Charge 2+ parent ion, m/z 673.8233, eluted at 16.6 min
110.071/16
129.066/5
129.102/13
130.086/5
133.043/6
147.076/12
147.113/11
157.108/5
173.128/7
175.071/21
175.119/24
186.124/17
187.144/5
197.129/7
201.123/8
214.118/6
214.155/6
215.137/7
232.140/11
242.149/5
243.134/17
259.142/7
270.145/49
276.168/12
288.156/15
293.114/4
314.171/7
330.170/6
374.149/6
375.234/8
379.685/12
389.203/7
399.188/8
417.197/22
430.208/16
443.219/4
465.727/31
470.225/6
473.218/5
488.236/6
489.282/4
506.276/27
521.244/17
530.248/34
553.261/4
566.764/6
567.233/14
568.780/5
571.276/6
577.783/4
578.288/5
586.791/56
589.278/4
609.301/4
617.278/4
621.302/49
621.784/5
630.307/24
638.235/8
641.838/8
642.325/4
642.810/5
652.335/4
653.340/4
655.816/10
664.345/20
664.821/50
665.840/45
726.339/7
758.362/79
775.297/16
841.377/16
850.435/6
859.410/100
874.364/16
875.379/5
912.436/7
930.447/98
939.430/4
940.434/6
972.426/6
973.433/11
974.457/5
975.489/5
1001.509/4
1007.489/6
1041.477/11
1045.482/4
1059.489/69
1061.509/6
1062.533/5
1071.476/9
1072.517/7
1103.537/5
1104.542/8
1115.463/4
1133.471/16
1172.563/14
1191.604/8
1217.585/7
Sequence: SSLEATHDMVTR 0.99
Mods: none | Theoretical neutral mass: 1345.6296 Da | Precursor error: +1.8 ppm | Observed mass: 1345.632 Da | Order taken from the database: none
Peak labels: {"859.410": "y7", "930.447": "y8", "758.362": "y6", "1059.489": "y9", "586.791": "y10^2+", "664.821": "p-18^2+", "270.145": "b3-18", "621.302": "y5", "530.248": "y9^2+", "465.727": "y8^2+", "506.276": "y4", "630.307": "y11^2+", "175.119": "y1", "417.197": "b4", "175.071": "b2", "521.244": "y9-18^2+", "243.134": "internal-LE", "110.071": "H immonium", "841.377": "b8", "430.208": "y7^2+", "288.156": "b3", "1172.563": "y10", "379.685": "y6^2+", "147.076": "a2", "276.168": "y2", "1041.477": "y9-18", "1071.476": "b10", "399.188": "b4-18", "375.234": "y3", "201.123": "internal-SL", "389.203": "a4", "215.137": "internal-LE-28", "726.339": "b7", "912.436": "y8-18", "314.171": "internal-LEA", "173.128": "internal-SL-28", "259.142": "y2-17", "488.236": "b5", "470.225": "b5-18", "571.276": "b6-18", "578.288": "y10-18^2+ M+1", "157.108": "y1-18", "577.783": "y10-18^2+", "589.278": "b6"}

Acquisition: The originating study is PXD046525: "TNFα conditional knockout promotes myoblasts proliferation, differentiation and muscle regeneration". The sample was sourced from Mus musculus. The study asks how loss of TNFα in muscle affects myoblast differentiation and which proteins in the TNFα pathway change. Primary myoblasts from floxed control and TNFα conditional knockout mice were differentiated for 2 days, and their nuclear and cytoplasmic proteins were profiled separately. Nuclear/cytoplasmic protein kit extraction, sonication, acetone precipitation, trypsin digestion, DTT/IAA; nanoLC (EASY-nLC 1200, 25 cm C18, 90 min gradient) on Orbitrap Exploris 480 with FAIMS (-45/-65 V), DDA top-25 HCD. Conditions of this sample: material: primary myoblasts; genotype: floxed control (Tnf flox); time: 2 days differentiation; extract: nuclear protein fraction. Protein cleavage by trypsin. The spectra come from Orbitrap Exploris 480, and fragmentation was by HCD.